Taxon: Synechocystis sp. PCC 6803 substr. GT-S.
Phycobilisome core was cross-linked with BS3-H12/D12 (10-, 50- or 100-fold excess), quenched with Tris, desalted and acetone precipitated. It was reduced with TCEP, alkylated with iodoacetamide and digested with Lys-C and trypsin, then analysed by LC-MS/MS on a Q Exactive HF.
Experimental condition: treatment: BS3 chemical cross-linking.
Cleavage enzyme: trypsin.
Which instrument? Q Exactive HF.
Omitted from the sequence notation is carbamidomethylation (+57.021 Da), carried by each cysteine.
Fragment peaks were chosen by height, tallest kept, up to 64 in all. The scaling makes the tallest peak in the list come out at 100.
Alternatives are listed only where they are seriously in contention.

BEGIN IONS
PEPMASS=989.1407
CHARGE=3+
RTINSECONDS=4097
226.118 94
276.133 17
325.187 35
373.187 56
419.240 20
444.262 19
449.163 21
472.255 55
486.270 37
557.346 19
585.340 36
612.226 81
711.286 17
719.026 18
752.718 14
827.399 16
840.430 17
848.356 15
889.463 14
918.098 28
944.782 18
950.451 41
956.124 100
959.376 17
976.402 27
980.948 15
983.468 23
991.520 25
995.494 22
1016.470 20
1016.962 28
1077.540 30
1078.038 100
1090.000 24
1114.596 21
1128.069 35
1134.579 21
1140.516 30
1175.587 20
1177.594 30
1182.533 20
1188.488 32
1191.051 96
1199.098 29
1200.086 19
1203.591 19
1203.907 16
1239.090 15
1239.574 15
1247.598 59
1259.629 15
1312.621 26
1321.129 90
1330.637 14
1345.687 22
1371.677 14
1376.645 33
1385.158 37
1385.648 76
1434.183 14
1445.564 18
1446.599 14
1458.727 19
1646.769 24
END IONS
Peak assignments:
internal PQ 226.118
internal QF 276.133
b3 325.187
internal PQF 373.187
a4 444.262
y5 449.163
b4 472.255
internal PQFI 486.270
a5 557.346
b5 585.340
y6 612.226
y7 711.286
y8 848.356
b15++ 889.463
y25+++ 956.124
y9-NH3 959.376
y9 976.402
y17++ 980.948
p-NH3+++ 983.468
b17++ 995.494
y18++ 1016.470
y19++ 1090.000
b19++ 1128.069
y20++ 1140.516
b20++ 1177.594
y21-NH3++ 1182.533
y11 1188.488
y21++ 1191.051
y22-NH3++ 1239.090
y22++ 1247.598
y23-NH3++ 1312.621
y23++ 1321.129
y24-NH3++ 1376.645
y24++ 1385.158
y24++ 13C 1385.648
Sequence: VPQFITTFAQYDRPLPDQHVYGSGND - 99%
Elemental formula: C134H193N35O42
Calculated mass: 2964.4042 Da
Mass error: -1.3 ppm
Intensity explained: 67%
Backbone bonds with an ion: 15 of 25
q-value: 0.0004
Source protein: Phycobiliprotein ApcE (apcE, Q55544)
Observed mass: 2964.400 Da
Specificity: one end was not made by the enzyme